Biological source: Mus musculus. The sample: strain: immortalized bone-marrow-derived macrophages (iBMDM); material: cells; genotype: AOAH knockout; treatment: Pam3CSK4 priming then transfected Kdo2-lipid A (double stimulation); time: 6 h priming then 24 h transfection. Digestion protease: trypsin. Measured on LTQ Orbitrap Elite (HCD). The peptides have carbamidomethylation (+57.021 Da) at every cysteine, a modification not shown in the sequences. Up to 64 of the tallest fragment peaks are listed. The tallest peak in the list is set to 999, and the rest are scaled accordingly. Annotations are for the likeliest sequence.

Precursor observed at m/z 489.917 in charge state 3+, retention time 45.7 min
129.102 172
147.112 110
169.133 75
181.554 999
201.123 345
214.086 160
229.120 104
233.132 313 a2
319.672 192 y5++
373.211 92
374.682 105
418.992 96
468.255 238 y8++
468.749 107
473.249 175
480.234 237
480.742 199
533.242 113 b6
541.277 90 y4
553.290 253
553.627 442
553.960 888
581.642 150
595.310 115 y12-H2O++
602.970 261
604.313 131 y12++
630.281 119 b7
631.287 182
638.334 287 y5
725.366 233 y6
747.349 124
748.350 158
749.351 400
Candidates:
1. M(ox)LSGGAPLSPQTHR (high)
Modified residues: oxidation on M1 | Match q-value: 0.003 | Organism: Mus musculus | Neutral mass: 1466.729 Da | Termini: one end was not made by the enzyme